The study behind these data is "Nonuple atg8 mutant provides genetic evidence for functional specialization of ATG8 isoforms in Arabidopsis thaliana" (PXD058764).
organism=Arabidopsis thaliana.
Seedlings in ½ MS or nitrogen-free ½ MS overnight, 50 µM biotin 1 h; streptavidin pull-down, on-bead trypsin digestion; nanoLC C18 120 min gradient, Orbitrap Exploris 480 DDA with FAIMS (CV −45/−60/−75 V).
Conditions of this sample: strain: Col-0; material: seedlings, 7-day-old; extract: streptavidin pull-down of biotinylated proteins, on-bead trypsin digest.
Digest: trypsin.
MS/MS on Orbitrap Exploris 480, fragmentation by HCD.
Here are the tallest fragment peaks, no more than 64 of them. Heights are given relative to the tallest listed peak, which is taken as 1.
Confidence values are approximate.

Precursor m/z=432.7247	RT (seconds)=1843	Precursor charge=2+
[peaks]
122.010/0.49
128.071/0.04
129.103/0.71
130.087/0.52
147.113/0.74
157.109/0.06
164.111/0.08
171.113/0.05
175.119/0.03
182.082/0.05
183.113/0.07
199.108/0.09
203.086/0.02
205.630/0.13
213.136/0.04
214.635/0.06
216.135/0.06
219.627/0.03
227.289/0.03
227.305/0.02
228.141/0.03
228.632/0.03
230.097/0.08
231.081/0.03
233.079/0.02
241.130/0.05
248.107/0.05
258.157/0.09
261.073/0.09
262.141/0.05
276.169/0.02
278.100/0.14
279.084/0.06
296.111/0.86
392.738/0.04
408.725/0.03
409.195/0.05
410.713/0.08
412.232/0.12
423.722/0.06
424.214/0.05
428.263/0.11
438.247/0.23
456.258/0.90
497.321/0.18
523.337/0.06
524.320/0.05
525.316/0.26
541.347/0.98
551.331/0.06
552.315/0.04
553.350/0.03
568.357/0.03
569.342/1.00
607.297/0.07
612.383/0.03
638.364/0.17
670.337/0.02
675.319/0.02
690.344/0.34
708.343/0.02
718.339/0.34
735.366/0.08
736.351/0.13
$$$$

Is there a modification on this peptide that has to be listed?
Modified: yes (methylthio (MMTS) blocking on C6).

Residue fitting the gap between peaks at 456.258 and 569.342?
The difference is 113.084, which corresponds to leucine or isoleucine (L/I), residue mass 113.084.

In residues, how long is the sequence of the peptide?
7 residues.

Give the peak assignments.
| m/z | ion |
|---|---|
| 147.113 | y1 |
| 296.111 | y2 |
| 409.195 | y3 |
| 607.297 | y5 |
| 708.343 | y6 |
| 258.157 | b2 |
| 456.258 | b4 |
| 228.632 | b4^2+ |
| 569.342 | b5 |
| 718.339 | b6 |
| 129.103 | y1-H2O |
| 130.087 | y1-NH3 |
| 278.100 | y2-H2O |
| 279.084 | y2-NH3 |
| 241.130 | b2-NH3 |
| 438.247 | b4-H2O |
| 219.627 | b4-H2O^2+ |
| 551.331 | b5-H2O |
| 552.315 | b5-NH3 |
| 276.169 | b5-H2O^2+ |
| 428.263 | a4 |
| 541.347 | a5 |
| 690.344 | a6 |
| 423.722 | precursor-H2O^2+ |
| 424.214 | precursor-NH3^2+ |
| 171.113 | internal-TP-CO |
| 199.108 | internal-TP |

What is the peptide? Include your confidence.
{"RTPTIC(+45.99)K": "99%"}

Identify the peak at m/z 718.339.
That peak, m/z 718.339, is b6: the first 6 residues (RTPTIC), charge 1+.